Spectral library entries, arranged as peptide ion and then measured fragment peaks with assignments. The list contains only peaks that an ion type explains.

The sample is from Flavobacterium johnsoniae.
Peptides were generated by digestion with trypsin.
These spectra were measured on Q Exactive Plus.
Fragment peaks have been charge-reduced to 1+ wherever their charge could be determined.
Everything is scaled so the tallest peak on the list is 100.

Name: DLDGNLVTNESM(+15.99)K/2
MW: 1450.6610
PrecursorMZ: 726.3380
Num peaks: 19
129.102 91 y1-H2O
130.086 14 y1-NH3
147.112 30 y1
201.123 100 a2
229.118 41 b2
287.097 10 int(DGN)
344.144 10 b3
381.179 30 y3
400.182 11 int(LDGN)
498.183 15 b5-NH3
515.211 13 b5
624.267 11 y5
628.295 14 b6
661.315 38 y6-CH4SO
760.385 26 y7-CH4SO
824.379 66 y7
937.456 25 y8
1108.542 7 y10
1223.544 18 y11
Match probability: 99%

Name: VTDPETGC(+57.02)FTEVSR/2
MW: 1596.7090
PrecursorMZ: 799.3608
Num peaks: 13
173.128 14 a2
199.108 15 int(PE-CO)
201.122 8 b2
227.102 19 int(PE)
298.140 14 b3-H2O
328.149 9 int(PET)
591.308 12 y5
738.374 26 y6
898.412 19 y7
955.428 98 y8
1056.482 75 y9
1185.515 11 y10
1282.569 100 y11
Match probability: 99%